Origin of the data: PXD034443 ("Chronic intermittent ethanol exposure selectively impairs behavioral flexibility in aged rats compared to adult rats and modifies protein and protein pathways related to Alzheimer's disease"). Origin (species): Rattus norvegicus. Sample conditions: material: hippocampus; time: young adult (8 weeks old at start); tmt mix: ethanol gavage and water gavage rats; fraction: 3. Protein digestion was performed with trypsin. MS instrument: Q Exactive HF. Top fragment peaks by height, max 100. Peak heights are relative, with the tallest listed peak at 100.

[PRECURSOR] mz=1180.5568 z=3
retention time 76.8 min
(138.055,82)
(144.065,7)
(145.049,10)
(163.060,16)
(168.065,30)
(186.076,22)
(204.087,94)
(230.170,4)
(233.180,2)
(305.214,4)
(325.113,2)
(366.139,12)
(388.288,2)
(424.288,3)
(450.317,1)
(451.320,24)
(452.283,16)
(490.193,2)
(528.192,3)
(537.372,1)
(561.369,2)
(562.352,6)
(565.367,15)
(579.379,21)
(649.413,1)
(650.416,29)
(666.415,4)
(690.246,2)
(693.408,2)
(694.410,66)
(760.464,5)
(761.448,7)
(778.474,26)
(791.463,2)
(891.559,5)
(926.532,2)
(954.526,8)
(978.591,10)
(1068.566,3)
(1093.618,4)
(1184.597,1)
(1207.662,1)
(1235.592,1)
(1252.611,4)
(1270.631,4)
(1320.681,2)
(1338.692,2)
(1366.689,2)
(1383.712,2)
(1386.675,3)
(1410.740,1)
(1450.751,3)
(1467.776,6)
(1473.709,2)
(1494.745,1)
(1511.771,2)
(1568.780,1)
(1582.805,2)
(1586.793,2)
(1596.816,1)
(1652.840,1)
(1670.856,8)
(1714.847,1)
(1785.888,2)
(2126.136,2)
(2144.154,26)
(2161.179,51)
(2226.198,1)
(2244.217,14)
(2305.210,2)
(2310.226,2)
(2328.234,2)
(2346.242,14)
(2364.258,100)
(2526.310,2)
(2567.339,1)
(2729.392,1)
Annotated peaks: 451.320: y1 +K(+304.21); 579.379: y2 +Q; 650.416: y3 +A; 778.474: y4 +Q; 891.559: y5 +I; 978.591: y6 +S; 1093.618: y7 +D; 1207.662: y8 +N; 1467.776: y10 +PY; 1596.816: y11 +E; 452.283: b1 +(+304.21)-F; 565.367: b2 +L; 694.410: b3 +E; 791.463: b4 +P; 954.526: b5 +Y; 1068.566: b6 +N; 1270.631: b8 +DS; 1383.712: b9 +I; 1511.771: b10 +Q; 1582.805: b11 +A; 561.369: y2-H2O; 562.352: y2-NH3; 760.464: y4-H2O; 761.448: y4-NH3; 1450.751: y10-NH3; 1252.611: b8-H2O; 1366.689: b9-NH3; 1494.745: b10-NH3; 424.288: a1; 537.372: a2; 666.415: a3; 926.532: a5; 138.055: HexNAc fragment oxonium; 144.065: HexNAc fragment oxonium; 168.065: HexNAc-2H2O oxonium; 186.076: HexNAc-H2O oxonium; 204.087: HexNAc oxonium; 366.139: HexHexNAc oxonium; 528.192: Hex2HexNAc oxonium; 2161.179: Y0; 2364.258: Y1; 2567.339: Y2; 2729.392: Y3; 490.193: int. PYND; 305.214: cleaved tag
Plausible peptides: {"(+304.21)-FLEPYN(+1378.48)DSIQAQK(+304.21)": "fairly confident"}
Formula: C138[13C]14H241N21[15N]4O69; Calculated monoisotopic mass: 3538.6469 Da; Precursor mass error: +0.5 ppm; Cleavages seen: 12 of 12; Residues whose order the peaks leave open: none